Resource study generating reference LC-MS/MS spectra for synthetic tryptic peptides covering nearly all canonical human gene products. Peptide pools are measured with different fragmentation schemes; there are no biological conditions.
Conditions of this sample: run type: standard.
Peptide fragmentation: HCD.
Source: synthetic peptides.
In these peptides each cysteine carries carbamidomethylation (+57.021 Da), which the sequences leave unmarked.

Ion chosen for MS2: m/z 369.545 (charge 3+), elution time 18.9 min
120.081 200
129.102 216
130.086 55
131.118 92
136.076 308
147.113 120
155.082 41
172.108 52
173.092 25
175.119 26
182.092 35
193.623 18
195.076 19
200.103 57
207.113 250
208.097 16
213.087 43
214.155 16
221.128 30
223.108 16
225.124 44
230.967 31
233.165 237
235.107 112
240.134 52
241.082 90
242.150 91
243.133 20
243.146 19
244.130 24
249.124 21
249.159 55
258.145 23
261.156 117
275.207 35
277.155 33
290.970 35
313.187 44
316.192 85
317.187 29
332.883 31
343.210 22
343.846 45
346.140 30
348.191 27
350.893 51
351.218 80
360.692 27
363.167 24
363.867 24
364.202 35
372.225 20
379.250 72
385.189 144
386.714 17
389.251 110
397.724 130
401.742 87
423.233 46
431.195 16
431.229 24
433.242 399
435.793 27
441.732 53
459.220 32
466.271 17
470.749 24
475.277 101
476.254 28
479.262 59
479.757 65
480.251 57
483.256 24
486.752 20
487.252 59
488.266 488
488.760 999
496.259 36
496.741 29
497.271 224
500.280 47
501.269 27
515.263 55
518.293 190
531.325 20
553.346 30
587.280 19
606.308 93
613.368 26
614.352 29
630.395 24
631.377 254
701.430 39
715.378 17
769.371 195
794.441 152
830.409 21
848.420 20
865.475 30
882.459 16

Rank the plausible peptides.
1. IQAYLEKNK (near certain)

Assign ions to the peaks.
147.113 (y1) | 261.156 (y2) | 389.251 (y3) | 518.293 (y4) | 631.377 (y5) | 316.192 (y5^2) | 794.441 (y6) | 397.724 (y6^2) | 865.475 (y7) | 433.242 (y7^2) | 497.271 (y8^2) | 242.150 (b2) | 313.187 (b3) | 476.254 (b4) | 129.102 (y1-H2O) | 130.086 (y1-NH3) | 243.146 (y2-H2O) | 244.130 (y2-NH3) | 372.225 (y3-NH3) | 500.280 (y4-H2O) | 501.269 (y4-NH3) | 613.368 (y5-H2O) | 614.352 (y5-NH3) | 488.266 (y8-H2O^2) | 488.760 (y8-NH3^2) | 225.124 (b2-NH3) | 459.220 (b4-NH3) | 214.155 (a2) | 363.867 (prec-NH3^3) | 172.108 (internal-QA-CO) | 200.103 (internal-QA) | 207.113 (internal-AY-CO) | 235.107 (internal-AY) | 240.134 (internal-EK-H2O) | 243.133 (internal-LE) | 249.159 (internal-YL-CO) | 258.145 (internal-EK) | 277.155 (internal-YL) | 348.191 (internal-AYL) | 363.167 (internal-QAY) | 136.076 (imm. Y)

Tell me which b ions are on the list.
b2, b3 and b4.

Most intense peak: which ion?
What appears at m/z 488.760 is y8-NH3^2, namely the last 8 residues (QAYLEKNK), charge 2+ after loss of ammonia.

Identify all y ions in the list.
y1, y2, y3, y4, y5, y6, y7 and y8.

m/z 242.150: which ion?
What appears at m/z 242.150 is b2, namely the first 2 residues (IQ), charge 1+.